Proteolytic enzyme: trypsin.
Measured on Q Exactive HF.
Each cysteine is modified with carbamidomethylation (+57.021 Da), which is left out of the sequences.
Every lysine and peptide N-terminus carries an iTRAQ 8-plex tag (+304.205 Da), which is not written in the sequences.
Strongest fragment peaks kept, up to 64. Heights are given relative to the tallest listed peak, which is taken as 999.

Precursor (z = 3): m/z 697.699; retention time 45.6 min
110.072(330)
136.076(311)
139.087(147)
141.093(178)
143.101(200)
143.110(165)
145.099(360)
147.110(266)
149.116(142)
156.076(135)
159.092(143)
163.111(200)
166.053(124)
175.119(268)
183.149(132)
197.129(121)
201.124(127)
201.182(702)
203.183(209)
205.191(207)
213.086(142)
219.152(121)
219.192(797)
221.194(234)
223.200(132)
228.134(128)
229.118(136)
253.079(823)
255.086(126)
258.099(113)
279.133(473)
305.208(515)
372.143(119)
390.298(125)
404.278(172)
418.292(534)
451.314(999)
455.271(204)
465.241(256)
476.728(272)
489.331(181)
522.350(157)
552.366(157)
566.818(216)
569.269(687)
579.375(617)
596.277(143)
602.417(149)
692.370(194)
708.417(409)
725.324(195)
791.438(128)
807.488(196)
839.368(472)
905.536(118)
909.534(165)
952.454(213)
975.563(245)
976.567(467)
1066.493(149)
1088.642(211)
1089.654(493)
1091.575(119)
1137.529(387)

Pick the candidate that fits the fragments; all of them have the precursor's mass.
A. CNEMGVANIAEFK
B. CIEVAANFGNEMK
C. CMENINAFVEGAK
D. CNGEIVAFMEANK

Answer: C
b and y ions matched in the spectrum: 5 for A, 2 for B, 12 for C and 2 for D.

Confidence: 99%
Fragment ions: 451.314 [y(1)]; 465.241 [b(1)]; 522.350 [y(2)]; 579.375 [y(3)]; 596.277 [b(2)]; 708.417 [y(4)]; 725.324 [b(3)]; 807.488 [y(5)]; 839.368 [b(4)]; 952.454 [b(5)]; 1066.493 [b(6)]; 1137.529 [b(7)]